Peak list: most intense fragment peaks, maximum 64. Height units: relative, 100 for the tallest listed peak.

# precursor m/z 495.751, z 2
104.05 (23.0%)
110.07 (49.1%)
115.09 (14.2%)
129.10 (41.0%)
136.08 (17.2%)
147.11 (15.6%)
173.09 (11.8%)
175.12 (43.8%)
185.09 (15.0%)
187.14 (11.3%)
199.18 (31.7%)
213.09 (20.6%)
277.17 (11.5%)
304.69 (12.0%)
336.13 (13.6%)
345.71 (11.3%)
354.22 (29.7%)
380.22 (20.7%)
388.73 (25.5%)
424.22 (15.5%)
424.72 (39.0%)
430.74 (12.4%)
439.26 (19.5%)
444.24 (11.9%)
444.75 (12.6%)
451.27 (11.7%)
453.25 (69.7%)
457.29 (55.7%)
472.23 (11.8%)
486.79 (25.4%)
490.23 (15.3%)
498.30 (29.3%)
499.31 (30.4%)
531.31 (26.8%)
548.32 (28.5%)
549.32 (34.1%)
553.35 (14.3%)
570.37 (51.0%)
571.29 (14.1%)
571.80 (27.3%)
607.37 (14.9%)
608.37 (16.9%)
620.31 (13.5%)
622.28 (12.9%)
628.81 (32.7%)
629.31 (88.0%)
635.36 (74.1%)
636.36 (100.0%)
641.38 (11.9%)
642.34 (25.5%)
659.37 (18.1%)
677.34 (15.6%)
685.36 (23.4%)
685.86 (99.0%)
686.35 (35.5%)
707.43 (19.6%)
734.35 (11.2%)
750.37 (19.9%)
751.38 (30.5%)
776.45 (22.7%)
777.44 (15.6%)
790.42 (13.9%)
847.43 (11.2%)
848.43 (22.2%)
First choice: EAMQALAEK - 0.90
Calculated monoisotopic mass: 989.4852 Da; Share of listed intensity explained: 10%; Bond coverage: 4 of 8; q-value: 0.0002; Protein match: Peptidase C51 domain-containing protein (Amuc_0614, B2UPH4); Residues: 61-69; Organism: Akkermansia muciniphila
Matched peaks: 129.10: y_1-H2O | 531.31: y_5 | 642.34: y_6-NH3 | 104.05: imm(M) | 659.37: y_6 | 147.11: y_1 | 790.42: y_7 | 173.09: a_2
Likely co-fragmented peptide: LIDRHPDSPLYR, charge 3, m/z 494.60; its peaks: 175.12: y_1 | 451.27: y_3 | 498.30: b_4 | 548.32: y_4 | 635.36: y_5 | 750.37: y_6 | 847.43: y_7

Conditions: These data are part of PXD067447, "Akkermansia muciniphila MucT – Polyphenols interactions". The sample was prepared from Akkermansia muciniphila ATCC BAA-835. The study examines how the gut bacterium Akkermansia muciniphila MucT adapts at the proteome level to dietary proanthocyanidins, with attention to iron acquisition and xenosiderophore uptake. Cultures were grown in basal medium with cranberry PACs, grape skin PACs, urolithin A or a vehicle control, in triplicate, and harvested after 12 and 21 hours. Sample details: strain: MucT (ATCC BAA-835); material: cells; medium: basal medium; treatment: vehicle control; time: 12 h. Peptides were produced with trypsin as the protease. Mass spectrometer Orbitrap Exploris 480, fragmentation HCD.